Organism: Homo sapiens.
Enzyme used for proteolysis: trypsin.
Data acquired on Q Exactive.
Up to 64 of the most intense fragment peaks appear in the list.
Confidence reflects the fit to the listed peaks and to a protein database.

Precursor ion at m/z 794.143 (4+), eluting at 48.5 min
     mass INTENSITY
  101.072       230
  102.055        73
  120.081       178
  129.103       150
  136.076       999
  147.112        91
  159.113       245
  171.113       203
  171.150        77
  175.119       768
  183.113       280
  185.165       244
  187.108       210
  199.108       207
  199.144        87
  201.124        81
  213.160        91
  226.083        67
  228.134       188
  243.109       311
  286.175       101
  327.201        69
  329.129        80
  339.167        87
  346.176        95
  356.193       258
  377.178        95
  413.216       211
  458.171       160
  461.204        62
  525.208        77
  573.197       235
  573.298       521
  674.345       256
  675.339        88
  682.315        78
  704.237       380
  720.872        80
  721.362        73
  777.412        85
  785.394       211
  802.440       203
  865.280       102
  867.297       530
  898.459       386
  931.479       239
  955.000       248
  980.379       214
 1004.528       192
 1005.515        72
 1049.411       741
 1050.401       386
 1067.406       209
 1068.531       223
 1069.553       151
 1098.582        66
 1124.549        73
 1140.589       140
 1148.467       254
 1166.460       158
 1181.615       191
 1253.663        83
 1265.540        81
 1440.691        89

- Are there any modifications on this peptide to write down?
  Yes. Reportable: carbamidomethylation on C3 and carbamidomethylation on C16.

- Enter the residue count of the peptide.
  Its length is 27 residues.

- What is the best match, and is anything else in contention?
  #1 MPC[Carbamidomethyl]AEDYLSVVLNQLC[Carbamidomethyl]VLHEKTPVSDR, probability 98%

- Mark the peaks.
  136.076 Y immonium; 175.119 y1; 1049.411 b9-H2O; 867.297 b7; 573.298 y5; 898.459 y15^2; 704.237 b6; 243.109 NQ internal; 183.113 LS-H2O internal; 356.193 LNQ internal; 674.345 y6; 1148.467 b10-H2O; 955.000 y16^2; 159.113 SV-CO internal; 185.165 VL-CO internal; 931.479 y8; 573.197 PC[Carbamidomethyl]AED internal; 101.072 Q immonium; 1068.531 y9; 980.379 b8; 187.108 SV internal; 1067.406 b9; 199.108 TP internal; 171.113 TP-CO internal; 802.440 y7; 1004.528 y17^2; 1181.615 y10; 228.134 LN internal; 458.171 PC[Carbamidomethyl]AE internal; 286.175 SVV internal; 377.178 y3; 213.160 VL internal; 199.144 VV internal; 777.412 y13^2; 201.124 LS internal; 1265.540 b11; 329.129 PC[Carbamidomethyl]A internal; 720.872 y12^2; 171.150 VV-CO internal; 102.055 E immonium; 327.201 VLN internal

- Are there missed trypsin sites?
  Cleavage was missed after K21, for a total of 1.